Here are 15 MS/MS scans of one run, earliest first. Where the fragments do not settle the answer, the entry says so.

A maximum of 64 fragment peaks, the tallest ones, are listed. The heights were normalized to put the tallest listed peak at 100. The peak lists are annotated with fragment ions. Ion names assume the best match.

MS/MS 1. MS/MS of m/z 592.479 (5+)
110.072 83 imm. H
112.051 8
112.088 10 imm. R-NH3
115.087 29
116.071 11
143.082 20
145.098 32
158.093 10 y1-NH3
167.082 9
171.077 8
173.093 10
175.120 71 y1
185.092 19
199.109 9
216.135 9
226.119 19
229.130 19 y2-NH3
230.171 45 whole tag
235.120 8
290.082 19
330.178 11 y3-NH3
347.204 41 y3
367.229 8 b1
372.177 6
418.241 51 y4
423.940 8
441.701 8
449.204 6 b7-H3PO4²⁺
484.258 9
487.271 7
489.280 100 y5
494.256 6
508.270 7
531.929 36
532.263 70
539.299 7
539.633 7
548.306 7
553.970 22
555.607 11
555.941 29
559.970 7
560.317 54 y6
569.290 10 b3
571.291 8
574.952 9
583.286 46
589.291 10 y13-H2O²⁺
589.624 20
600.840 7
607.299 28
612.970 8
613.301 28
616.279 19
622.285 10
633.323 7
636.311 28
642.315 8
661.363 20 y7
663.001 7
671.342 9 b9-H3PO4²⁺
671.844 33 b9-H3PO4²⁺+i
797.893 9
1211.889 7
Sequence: (+229.16)-HSDS(+79.97)GSDSK(+229.16)HDATASSSTTAAATAR as its M+1 isotope (50%); (+229.16)-HSDSGS(+79.97)DSK(+229.16)HDATASSSTTAAATAR as its M+1 isotope (15%); (+229.16)-HS(+79.97)DSGSDSK(+229.16)HDATASSSTTAAATAR as its M+1 isotope (10%); (+229.16)-HSDSGSDS(+79.97)K(+229.16)HDATASSSTTAAATAR as its M+1 isotope (5%); another sequence or form (20%)
The doubt is over which residue is modified.
Organism: Mus musculus

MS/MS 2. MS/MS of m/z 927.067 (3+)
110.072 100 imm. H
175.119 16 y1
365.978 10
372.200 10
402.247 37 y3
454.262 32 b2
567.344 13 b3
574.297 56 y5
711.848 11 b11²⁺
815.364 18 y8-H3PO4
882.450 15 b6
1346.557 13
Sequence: (+229.16)-SHLAEDSQTHSADAADGS(+79.97)DGDLNR as its M+1 isotope (85%); another sequence or form (15%)
Modified residues: a TMT 6/10/11-plex tag on the N-terminus and phosphorylation on S18 | Calculated mass: 2777.1729 Da | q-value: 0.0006 | Organism: Mus musculus

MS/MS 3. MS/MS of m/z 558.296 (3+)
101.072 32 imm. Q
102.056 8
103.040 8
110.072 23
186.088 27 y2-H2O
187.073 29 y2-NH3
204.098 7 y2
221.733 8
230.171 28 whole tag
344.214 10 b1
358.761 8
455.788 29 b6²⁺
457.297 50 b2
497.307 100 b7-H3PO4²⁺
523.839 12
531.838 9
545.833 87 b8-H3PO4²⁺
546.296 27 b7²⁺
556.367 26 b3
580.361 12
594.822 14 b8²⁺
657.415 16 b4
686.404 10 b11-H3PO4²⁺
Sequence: (+229.16)-NIVTPRT(+79.97)PPPSQG (95%)
Modified residues: a TMT 6/10/11-plex tag on the N-terminus and phosphorylation on T7 | Calculated mass: 1671.8548 Da | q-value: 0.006 | Organism: Mus musculus

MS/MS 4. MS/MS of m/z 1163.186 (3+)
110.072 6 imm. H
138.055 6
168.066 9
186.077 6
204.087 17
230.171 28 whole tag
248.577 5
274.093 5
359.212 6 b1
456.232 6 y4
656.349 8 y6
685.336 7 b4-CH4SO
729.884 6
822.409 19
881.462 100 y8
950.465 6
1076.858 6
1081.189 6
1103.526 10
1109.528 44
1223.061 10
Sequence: (+229.16)-EM(+15.99)QDK(+229.16)AESES(+79.97)DGQAEETADPQSLHSGR as its M+1 isotope (20%); (+229.16)-EM(+15.99)QDK(+229.16)AES(+79.97)ESDGQAEETADPQSLHSGR as its M+1 isotope (20%); (+229.16)-EM(+15.99)QDK(+229.16)AESESDGQAEET(+79.97)ADPQSLHSGR as its M+1 isotope (15%); another sequence or form (45%)
The doubt is over which residue is modified.

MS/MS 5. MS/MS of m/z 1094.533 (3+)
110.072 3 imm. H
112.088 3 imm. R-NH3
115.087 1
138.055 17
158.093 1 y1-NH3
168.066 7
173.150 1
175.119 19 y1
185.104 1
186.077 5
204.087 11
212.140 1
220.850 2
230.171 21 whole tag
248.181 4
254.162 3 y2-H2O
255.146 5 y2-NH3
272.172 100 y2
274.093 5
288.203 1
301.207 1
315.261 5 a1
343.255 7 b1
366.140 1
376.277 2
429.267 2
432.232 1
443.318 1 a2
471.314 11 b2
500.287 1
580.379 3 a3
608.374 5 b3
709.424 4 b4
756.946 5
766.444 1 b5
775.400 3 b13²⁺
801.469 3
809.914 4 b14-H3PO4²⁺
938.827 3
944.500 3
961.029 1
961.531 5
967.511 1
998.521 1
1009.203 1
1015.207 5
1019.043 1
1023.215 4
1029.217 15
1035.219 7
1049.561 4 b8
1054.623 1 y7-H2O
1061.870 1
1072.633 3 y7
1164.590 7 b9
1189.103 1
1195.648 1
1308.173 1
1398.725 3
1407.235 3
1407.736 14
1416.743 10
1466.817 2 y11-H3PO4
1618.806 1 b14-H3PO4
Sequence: (+229.16)-LQHTGPADDGATRS(+79.97)PS(+79.97)IDSIQK(+229.16)DPR as its M+1 isotope (80%); (+229.16)-LQHTGPADDGATRS(+79.97)PSIDS(+79.97)IQK(+229.16)DPR as its M+1 isotope (20%)
The doubt is over which residue is modified.
Organism: Mus musculus

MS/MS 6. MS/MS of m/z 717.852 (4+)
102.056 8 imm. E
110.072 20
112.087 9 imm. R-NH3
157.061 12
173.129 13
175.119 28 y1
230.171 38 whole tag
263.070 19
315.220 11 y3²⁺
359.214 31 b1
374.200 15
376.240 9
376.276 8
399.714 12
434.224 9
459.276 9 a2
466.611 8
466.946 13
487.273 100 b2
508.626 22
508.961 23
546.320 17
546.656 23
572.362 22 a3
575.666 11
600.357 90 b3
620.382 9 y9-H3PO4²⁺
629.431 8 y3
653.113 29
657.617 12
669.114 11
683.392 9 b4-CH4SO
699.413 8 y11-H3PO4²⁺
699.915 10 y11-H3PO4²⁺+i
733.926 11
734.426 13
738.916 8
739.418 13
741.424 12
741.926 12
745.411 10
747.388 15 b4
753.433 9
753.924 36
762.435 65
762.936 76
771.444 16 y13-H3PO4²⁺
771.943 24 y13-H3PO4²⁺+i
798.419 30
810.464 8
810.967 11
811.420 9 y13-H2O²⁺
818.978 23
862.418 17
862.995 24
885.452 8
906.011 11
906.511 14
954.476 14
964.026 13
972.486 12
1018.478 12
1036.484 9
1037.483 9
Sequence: (+229.16)-EQLM(+15.99)NS(+79.97)SLGSGTAS(+79.97)LRSNPK(+229.16)R as its M+1 isotope (15%); (+229.16)-EQLM(+15.99)NSSLGS(+79.97)GTAS(+79.97)LRSNPK(+229.16)R as its M+1 isotope (10%); (+229.16)-EQLM(+15.99)NSS(+79.97)LGSGTAS(+79.97)LRSNPK(+229.16)R as its M+1 isotope (10%); (+229.16)-EQLM(+15.99)NS(+79.97)SLGSGTASLRS(+79.97)NPK(+229.16)R as its M+1 isotope (5%); another sequence or form (60%)
The doubt is over which residue is modified.

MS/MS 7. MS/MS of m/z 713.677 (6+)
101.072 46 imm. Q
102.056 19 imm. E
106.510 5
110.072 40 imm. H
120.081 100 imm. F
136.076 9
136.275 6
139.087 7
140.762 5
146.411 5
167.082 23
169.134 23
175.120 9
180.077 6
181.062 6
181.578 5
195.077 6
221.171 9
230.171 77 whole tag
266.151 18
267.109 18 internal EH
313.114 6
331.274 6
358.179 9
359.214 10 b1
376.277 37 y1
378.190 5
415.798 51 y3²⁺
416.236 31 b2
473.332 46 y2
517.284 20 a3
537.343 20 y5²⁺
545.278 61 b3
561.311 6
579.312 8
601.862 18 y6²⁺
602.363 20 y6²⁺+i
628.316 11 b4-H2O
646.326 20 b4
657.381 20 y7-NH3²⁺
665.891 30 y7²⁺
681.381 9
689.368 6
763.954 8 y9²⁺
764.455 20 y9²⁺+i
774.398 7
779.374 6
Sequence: (+229.16)-EGETQS(+79.97)GTFEHESQSDFQNSQSPVQEQDK(+229.16)PK(+229.16) as its M+1 isotope (45%); (+229.16)-EGETQSGTFEHESQSDFQNSQS(+79.97)PVQEQDK(+229.16)PK(+229.16) as its M+1 isotope (10%); (+229.16)-EGETQSGT(+79.97)FEHESQSDFQNSQSPVQEQDK(+229.16)PK(+229.16) as its M+1 isotope (10%); (+229.16)-EGETQS(+79.97)GTFEHESQSDFQN(+0.98)SQSPVQEQDK(+229.16)PK(+229.16) (5%); another sequence or form (30%)

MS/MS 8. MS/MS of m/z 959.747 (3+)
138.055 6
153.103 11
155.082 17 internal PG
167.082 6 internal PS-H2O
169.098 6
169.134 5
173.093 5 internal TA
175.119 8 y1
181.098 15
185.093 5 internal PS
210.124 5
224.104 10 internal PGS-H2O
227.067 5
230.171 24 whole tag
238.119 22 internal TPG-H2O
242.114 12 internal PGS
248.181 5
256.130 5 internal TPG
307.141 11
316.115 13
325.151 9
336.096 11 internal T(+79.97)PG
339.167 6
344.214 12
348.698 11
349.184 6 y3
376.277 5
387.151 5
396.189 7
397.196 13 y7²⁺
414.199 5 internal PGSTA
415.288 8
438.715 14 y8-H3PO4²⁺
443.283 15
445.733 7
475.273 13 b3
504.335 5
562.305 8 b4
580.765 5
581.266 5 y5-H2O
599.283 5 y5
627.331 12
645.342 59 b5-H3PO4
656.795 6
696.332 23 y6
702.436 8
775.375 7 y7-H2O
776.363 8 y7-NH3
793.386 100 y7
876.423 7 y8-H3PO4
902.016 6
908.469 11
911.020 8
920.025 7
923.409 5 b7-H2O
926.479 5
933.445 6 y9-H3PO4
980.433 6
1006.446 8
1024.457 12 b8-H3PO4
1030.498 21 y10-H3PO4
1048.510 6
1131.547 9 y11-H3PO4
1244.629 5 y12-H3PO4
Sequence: (+229.16)-SGTST(+79.97)PTT(+79.97)PGSTAITPGT(+79.97)PPSYSSR (55%); (+229.16)-SGTST(+79.97)PT(+79.97)TPGSTAITPGT(+79.97)PPSYSSR (35%)
The doubt is over which residue is modified.
Organism: Mus musculus

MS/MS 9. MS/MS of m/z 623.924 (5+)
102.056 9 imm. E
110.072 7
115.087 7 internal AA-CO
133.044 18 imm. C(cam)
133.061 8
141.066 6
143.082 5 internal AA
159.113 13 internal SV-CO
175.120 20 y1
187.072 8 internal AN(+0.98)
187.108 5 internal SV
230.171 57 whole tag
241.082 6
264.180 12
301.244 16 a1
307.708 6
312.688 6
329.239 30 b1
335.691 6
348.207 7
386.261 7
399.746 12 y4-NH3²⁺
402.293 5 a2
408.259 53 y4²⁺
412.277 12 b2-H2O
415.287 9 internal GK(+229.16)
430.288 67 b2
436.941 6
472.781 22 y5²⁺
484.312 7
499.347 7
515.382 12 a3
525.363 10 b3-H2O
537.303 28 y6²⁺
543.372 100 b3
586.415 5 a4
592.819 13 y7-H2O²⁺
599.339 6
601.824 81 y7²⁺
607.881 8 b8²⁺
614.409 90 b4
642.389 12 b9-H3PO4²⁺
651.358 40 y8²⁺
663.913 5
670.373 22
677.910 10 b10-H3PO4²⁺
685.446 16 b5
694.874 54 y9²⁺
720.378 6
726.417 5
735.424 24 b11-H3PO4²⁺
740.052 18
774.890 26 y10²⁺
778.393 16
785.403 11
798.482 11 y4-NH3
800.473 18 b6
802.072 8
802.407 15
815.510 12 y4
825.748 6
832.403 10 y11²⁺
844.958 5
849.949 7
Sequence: (+229.16)-VTLAAN(+0.98)GK(+229.16)S(+79.97)ADC(+57.02)SVEEEPWK(+229.16)R (90%)
Modified residues: a TMT 6/10/11-plex tag on the N-terminus, deamidation on N6, a TMT 6/10/11-plex tag on K8, phosphorylation on S9, carbamidomethylation on C12 and a TMT 6/10/11-plex tag on K20 | Calculated mass: 3114.5666 Da | Organism: Mus musculus

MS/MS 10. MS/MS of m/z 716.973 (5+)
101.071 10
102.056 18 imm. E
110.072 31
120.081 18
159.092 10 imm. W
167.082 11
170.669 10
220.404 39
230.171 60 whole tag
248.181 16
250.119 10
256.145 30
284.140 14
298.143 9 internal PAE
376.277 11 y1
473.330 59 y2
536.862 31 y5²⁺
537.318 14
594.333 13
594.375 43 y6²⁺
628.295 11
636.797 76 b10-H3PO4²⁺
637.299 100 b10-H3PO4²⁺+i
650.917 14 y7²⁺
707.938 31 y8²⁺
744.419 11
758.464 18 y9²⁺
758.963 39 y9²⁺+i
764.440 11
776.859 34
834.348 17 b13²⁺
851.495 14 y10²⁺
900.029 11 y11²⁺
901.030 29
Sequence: (+229.16)-SDEC(+57.02)RGPAST(+79.97)PAELPWTNIDLK(+229.16)EPK(+229.16) as its M+2 isotope (65%); (+229.16)-SDEC(+57.02)RGPAS(+79.97)TPAELPWTNIDLK(+229.16)EPK(+229.16) as its M+2 isotope (10%); (+229.16)-S(+79.97)DEC(+57.02)RGPASTPAELPWTNIDLK(+229.16)EPK(+229.16) as its M+2 isotope (10%)
The doubt is over which residue is modified.
Organism: Mus musculus

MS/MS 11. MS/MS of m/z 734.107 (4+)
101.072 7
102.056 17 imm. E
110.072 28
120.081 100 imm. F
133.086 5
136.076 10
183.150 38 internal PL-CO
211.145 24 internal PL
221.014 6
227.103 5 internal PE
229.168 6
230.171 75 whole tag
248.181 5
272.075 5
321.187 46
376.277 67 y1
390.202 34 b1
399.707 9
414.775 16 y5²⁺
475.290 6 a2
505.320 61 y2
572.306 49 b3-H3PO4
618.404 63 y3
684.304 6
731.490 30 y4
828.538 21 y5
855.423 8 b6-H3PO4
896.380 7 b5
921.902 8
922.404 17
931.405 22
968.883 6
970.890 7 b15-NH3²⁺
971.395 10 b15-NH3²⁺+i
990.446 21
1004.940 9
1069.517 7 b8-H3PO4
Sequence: (+229.16)-C(+57.02)LS(+79.97)PEGVN(+0.98)GNRC(+57.02)SESFPLLEK(+229.16) as its M+1 isotope (80%); (+229.16)-C(+57.02)LS(+79.97)PEGVNGN(+0.98)RC(+57.02)SESFPLLEK(+229.16) as its M+1 isotope (5%); another sequence or form (15%)
Organism: Mus musculus

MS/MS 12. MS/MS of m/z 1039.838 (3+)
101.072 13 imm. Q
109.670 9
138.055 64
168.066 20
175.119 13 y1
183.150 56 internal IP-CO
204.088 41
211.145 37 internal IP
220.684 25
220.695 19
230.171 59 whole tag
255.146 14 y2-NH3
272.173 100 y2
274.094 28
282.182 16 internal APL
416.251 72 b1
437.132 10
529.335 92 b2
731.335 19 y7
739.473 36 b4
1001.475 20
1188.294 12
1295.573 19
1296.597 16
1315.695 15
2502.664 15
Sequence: (+229.16)-WIPLSSDSQAPLAQPES(+79.97)PTASAGDEPR as its M+1 isotope (35%); (+229.16)-WIPLSSDSQAPLAQPESPT(+79.97)ASAGDEPR as its M+1 isotope (20%); (+229.16)-WIPLSS(+79.97)DSQAPLAQPESPTASAGDEPR as its M+1 isotope (15%); (+229.16)-WIPLS(+79.97)SDSQAPLAQPESPTASAGDEPR as its M+1 isotope (10%); another sequence or form (20%)
The doubt is over which residue is modified.

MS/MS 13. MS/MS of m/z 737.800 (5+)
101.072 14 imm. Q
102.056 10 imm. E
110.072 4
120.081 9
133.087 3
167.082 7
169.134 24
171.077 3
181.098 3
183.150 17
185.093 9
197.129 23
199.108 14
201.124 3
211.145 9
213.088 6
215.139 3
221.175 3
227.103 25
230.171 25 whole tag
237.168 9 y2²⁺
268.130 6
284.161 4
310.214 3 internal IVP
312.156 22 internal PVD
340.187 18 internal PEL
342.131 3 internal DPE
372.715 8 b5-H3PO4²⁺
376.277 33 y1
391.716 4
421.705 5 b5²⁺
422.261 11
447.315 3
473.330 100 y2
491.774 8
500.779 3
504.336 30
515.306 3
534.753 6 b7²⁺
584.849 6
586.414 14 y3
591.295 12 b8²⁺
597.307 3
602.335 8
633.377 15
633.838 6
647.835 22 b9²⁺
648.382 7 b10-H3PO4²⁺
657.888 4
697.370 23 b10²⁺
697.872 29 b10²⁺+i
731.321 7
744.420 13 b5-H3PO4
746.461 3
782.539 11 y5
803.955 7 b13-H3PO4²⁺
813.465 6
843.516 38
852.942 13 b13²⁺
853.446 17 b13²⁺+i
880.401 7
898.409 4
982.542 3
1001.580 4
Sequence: (+229.16)-SSTRT(+79.97)PELIVPVDPELQPSTSTEQPVIPK(+229.16) as its M+1 isotope (45%); (+229.16)-SS(+79.97)TRTPELIVPVDPELQPSTSTEQPVIPK(+229.16) as its M+1 isotope (15%); (+229.16)-S(+79.97)STRTPELIVPVDPELQPSTSTEQPVIPK(+229.16) as its M+1 isotope (15%); (+229.16)-SST(+79.97)RTPELIVPVDPELQPSTSTEQPVIPK(+229.16) as its M+1 isotope (10%)
The doubt is over which residue is modified.
Organism: Mus musculus

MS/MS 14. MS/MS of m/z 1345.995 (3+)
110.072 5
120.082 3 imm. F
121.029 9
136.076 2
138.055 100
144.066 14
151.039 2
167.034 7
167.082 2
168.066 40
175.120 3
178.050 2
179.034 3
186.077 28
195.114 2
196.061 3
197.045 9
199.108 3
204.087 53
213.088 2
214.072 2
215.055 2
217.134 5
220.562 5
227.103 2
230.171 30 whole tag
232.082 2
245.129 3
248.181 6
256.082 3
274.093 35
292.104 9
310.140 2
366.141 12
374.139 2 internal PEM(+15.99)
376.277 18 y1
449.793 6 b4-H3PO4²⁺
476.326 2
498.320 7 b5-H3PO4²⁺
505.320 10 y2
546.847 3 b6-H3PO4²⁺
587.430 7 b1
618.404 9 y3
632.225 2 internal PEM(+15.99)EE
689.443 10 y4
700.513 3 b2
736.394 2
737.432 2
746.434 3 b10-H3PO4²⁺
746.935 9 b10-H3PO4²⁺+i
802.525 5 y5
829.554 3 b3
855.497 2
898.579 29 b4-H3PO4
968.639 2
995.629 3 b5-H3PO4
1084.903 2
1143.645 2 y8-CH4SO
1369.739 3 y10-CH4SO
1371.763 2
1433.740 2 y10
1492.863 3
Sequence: (+229.16)-K(+229.16)LES(+79.97)PPPSTNPFLEDETT(+79.97)PEM(+15.99)EELALEK(+229.16) as its M+1 isotope (65%); (+229.16)-K(+229.16)LES(+79.97)PPPSTNPFLEDET(+79.97)TPEM(+15.99)EELALEK(+229.16) as its M+1 isotope (20%); another sequence or form (15%)
The doubt is over which residue is modified.
Organism: Mus musculus

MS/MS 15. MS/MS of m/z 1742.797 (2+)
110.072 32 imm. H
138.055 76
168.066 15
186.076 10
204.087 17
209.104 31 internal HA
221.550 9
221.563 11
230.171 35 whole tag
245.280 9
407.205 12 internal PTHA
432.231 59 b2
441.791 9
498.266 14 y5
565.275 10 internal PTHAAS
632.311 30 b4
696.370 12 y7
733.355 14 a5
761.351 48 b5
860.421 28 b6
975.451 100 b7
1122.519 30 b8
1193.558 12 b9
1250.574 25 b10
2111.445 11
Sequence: (+229.16)-SDAEEVDFAGWLC(+57.02)STIGLNQPST(+79.97)PTHAASI as its M+1 isotope (50%); (+229.16)-SDAEEVDFAGWLC(+57.02)STIGLNQPS(+79.97)TPTHAASI as its M+1 isotope (20%); (+229.16)-SDAEEVDFAGWLC(+57.02)S(+79.97)TIGLNQPSTPTHAASI as its M+1 isotope (5%); (+229.16)-SDAEEVDFAGWLC(+57.02)S(+79.97)TIGLN(+0.98)QPSTPTHAASI (5%); another sequence or form (20%)
Organism: Mus musculus

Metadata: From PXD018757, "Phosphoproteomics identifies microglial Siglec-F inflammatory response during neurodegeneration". Sample from Mus musculus. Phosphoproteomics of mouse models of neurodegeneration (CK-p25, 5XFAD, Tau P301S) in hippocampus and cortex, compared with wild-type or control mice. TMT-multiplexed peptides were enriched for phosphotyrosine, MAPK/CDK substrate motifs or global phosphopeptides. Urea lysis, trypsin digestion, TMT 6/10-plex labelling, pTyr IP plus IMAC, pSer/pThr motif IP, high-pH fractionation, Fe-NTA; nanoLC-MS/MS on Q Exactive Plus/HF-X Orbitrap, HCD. The sample: method: TMT labelled, phosphopeptide enrichment, LC-MS/MS. Digestion of the proteins employed trypsin. The method of fragmentation was HCD.